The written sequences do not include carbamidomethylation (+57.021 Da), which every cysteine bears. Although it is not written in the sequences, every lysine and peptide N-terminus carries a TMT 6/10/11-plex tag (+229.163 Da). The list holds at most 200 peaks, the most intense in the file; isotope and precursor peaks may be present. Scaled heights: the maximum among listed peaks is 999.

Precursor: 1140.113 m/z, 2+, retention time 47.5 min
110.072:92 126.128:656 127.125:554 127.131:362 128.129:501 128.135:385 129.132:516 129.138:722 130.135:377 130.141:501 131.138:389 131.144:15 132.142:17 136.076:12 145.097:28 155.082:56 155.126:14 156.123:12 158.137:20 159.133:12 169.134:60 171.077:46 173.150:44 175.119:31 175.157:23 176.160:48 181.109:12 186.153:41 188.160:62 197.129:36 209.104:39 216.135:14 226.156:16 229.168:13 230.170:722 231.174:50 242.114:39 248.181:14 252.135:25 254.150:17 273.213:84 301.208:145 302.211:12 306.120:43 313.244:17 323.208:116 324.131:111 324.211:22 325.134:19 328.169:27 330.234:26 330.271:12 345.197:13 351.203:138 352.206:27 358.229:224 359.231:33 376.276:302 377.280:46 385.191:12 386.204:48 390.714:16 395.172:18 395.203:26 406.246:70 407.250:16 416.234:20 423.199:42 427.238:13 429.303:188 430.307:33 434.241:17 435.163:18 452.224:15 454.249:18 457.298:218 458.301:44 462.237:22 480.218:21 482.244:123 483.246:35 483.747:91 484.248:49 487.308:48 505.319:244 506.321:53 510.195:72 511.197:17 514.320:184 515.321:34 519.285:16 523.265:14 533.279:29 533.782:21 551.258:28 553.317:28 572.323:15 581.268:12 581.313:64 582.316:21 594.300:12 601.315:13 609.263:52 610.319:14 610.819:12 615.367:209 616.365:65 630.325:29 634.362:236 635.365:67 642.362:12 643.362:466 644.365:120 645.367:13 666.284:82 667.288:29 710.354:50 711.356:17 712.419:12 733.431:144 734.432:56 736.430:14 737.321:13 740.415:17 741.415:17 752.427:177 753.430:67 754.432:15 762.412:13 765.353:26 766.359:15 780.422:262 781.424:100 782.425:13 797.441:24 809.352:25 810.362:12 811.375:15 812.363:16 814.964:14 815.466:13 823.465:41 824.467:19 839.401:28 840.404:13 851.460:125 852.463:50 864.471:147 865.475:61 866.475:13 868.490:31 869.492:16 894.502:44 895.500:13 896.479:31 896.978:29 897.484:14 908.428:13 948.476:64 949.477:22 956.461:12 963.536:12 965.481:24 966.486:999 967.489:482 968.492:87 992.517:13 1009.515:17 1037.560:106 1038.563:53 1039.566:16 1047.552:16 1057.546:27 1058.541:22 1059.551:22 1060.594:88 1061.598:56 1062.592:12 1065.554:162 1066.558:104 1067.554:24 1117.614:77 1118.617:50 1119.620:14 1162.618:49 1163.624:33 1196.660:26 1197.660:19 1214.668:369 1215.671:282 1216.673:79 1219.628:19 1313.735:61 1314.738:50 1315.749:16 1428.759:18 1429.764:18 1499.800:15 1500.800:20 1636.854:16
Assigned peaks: y1 (376.276); y2 (505.319); y3 (634.362); y4 (733.431); y5 (864.471); y6 (963.536); y7 (1060.594); y8 (1117.614); y9 (1214.668); y10 (1313.735); y11 (1428.759); y12 (1499.800); y13 (1636.854); b1 (301.208); b2 (358.229); b3 (457.298); b4 (514.320); b5 (643.362); b6 (780.422); b7 (851.460); b8 (966.486); b9 (1065.554); b9^2 (533.279); b10 (1162.618); b11 (1219.628); b11^2 (610.319); y2-18 (487.308); y9-18 (1196.660); b6-18 (762.412); b8-18 (948.476); b9-18 (1047.552); b11-18^2 (601.315); a1 (273.213); a2 (330.234); a3 (429.303); a5 (615.367); a6 (752.427); a7 (823.465); a9 (1037.560); int(PG) (155.082); int(VP-28) (169.134); int(HA-28) (181.109); int(VP) (197.129); int(HA) (209.104); int(PGP) (252.135); int(VPG) (254.150); int(GEH-18) (306.120); int(GEH) (324.131); int(PVM) (328.169); int(VPGP) (351.203); int(GPVM) (385.191); int(VGEH) (423.199); int(PVMV) (427.238); int(PGPVM) (482.244); int(PGPVMV) (581.313); Imm-H (110.072); whole tag (230.170); reporter (126.128); reporter (127.125); reporter (127.131); reporter (128.129); reporter (128.135); reporter (129.132); reporter (129.138); reporter (130.135); reporter (130.141); reporter (131.138); reporter (131.144); reporter iso1 (132.142); whole tag iso1 (231.174); b1 iso1 (302.211); int(GEH) iso1 (325.134); int(VPGP) iso1 (352.206); b2 iso1 (359.231); y1 iso1 (377.280); a3 iso1 (430.307); b3 iso1 (458.301); int(PGPVM) iso1 (483.246); y2 iso1 (506.321); b4 iso1 (515.321); b9^2 iso1 (533.782); int(PGPVMV) iso1 (582.316); b11^2 iso1 (610.819); a5 iso1 (616.365); y3 iso1 (635.365); b5 iso1 (644.365); b5 iso2 (645.367); y4 iso1 (734.432); a6 iso1 (753.430); a6 iso2 (754.432); b6 iso1 (781.424); b6 iso2 (782.425); a7 iso1 (824.467); b7 iso1 (852.463); y5 iso1 (865.475); y5 iso2 (866.475); b8-18 iso1 (949.477); b8 iso1 (967.489); b8 iso2 (968.492); a9 iso1 (1038.563); a9 iso2 (1039.566); y7 iso1 (1061.598); y7 iso2 (1062.592); b9 iso1 (1066.558); b9 iso2 (1067.554); y8 iso1 (1118.617); y8 iso2 (1119.620); b10 iso1 (1163.624); y9-18 iso1 (1197.660); y9 iso1 (1215.671); y9 iso2 (1216.673); y10 iso1 (1314.738); y10 iso2 (1315.749); y11 iso1 (1429.764); y12 iso1 (1500.800)
Likeliest peptide: AGVGEHADVPGPVMVEEK
Estimated confidence: 0.99
Also possible: n/a
Mods: only the fixed ones
Molecular formula: C94[13C]8H165N23[15N]2O31S
Calculated mass: 2278.2033 Da
Bonds covered: 17 of 17
Order not fixed by the main ion series: none

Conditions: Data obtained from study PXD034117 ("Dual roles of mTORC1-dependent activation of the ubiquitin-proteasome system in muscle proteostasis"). The sample is from Mus musculus. Sample conditions: material: skeletal muscle. Proteolysis: trypsin. Note that the instrument was Q Exactive HF.